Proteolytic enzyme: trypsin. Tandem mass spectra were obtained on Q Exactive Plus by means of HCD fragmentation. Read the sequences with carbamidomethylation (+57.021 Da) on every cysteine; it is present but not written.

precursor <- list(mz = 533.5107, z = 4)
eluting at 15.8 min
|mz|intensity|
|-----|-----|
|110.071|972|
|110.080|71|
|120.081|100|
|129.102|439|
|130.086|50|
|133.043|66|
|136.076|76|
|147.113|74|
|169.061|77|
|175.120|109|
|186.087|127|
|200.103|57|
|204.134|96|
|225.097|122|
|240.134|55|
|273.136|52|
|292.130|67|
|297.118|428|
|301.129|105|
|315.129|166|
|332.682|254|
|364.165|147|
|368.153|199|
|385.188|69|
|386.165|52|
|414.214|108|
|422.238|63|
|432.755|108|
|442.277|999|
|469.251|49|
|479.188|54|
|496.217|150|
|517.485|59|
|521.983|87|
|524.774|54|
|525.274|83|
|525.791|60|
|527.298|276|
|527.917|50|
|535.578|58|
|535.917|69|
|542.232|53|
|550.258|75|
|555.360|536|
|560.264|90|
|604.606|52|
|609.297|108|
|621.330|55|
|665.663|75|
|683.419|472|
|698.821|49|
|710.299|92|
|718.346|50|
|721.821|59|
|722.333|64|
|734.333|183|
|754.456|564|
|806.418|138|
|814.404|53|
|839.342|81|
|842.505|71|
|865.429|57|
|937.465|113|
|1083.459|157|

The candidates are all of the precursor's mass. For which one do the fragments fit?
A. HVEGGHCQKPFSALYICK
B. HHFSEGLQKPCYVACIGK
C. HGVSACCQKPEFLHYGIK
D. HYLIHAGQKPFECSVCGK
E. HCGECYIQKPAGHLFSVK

Select D (HYLIHAGQKPFECSVCGK).

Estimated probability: 99%
Peak assignments: 110.071 -> H immonium; 120.081 -> F immonium; 129.102 -> y1-H2O; 130.086 -> y1-NH3; 133.043 -> C(cam) immonium; 136.076 -> Y immonium; 147.113 -> y1; 204.134 -> y2; 273.136 -> a2; 301.129 -> b2; 332.682 -> b5++; 364.165 -> y3; 414.214 -> b3; 527.298 -> b4; 535.578 -> y14+++; 535.917 -> y14+++ M+1; 542.232 -> y9++; 698.821 -> y12++; 710.299 -> y6; 734.333 -> y13++; 839.342 -> y7; 1083.459 -> y9